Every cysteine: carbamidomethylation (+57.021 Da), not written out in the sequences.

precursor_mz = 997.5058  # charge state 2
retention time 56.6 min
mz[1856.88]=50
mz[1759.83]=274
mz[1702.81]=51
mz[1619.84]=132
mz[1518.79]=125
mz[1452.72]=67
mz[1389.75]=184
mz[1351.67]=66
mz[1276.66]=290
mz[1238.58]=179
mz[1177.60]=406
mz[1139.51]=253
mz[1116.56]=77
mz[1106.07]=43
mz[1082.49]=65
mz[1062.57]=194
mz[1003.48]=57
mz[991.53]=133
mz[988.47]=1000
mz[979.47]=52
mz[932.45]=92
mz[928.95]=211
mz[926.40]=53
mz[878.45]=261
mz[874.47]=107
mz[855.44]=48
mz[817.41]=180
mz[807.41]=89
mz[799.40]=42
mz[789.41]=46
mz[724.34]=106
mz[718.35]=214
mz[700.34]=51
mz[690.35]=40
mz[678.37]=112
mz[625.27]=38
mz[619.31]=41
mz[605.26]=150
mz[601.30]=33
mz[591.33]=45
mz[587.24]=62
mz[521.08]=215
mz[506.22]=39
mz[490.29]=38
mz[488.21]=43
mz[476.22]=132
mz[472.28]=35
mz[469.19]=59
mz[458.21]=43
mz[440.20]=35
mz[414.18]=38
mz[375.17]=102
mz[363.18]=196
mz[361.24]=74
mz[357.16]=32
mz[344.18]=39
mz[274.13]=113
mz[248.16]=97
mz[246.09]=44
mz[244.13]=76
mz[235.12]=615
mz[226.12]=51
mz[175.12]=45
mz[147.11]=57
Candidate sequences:
- MN[Deamidated]KTELVDAIAESTELTK: 0.90
Molecular formula: C84H144N20O33S; Matched intensity: 46%; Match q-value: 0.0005; Organism: Photorhabdus laumondii; Neutral mass: 1992.997 Da
Fragment ions: y1 at 147.11, y2 at 248.16, y3 at 361.24, y4 at 490.29, y5 at 591.33, y6 at 678.37, y7 at 807.41, y8 at 878.45, y9 at 991.53, y10 at 1062.57, y11 at 1177.60, y12 at 1276.66, y13 at 1389.75, y14 at 1518.79, y15 at 1619.84, y16 2+ at 874.47, b3 at 375.17, b4 at 476.22, b5 at 605.26, b6 at 718.35, b7 at 817.41, b9 at 1003.48, b10 at 1116.56, y4-H2O at 472.28, b3-H2O at 357.16, b4-H2O at 458.21, b6-H2O at 700.34, b7-H2O at 799.40, a6 at 690.35, a7 at 789.41, int N[Deamidated]K at 244.13, int TEL at 344.18

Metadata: Biological source: Photorhabdus laumondii. Enzymatic digestion was performed using trypsin. MS used: Q Exactive.